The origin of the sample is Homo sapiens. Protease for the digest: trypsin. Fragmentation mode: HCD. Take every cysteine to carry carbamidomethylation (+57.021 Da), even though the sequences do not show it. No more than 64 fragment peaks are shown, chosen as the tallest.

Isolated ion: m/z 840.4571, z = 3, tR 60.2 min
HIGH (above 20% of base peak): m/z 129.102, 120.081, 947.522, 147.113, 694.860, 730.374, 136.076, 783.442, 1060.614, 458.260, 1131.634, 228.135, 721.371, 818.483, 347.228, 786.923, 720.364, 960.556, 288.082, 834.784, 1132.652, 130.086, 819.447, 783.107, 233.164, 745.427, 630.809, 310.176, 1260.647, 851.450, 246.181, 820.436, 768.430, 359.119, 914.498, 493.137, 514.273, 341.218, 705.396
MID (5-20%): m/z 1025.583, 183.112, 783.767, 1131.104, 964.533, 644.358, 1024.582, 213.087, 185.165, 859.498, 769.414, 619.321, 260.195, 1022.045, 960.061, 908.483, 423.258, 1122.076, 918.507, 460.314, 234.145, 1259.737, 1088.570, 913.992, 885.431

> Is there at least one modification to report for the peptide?
Nope.

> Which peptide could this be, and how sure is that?
GDDALEKRFLDKALELNMLSLK, very high, 99%

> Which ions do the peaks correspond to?
120.081  immonium F
129.102  y(1)-H2O+
130.086  y(1)-NH3+
147.113  y(1)+
228.135  int. LN
260.195  y(2)+
288.082  b(3)+
347.228  y(3)+
359.119  b(4)+
460.314  y(4)+
630.809  b(11)++
694.860  b(12)++
705.396  y(6)+
721.371  b(13)-H2O++
730.374  b(13)++
783.107  y(20)+++
783.442  y(20)+++ isotope
786.923  b(14)++
818.483  y(7)+
834.784  p-NH3+++
851.450  b(15)++
885.431  b(8)+
947.522  y(8)+
960.061  y(16)++
1024.582  y(17)++
1060.614  y(9)+
1122.076  b(20)-NH3++
1131.634  y(10)+
1259.737  y(11)+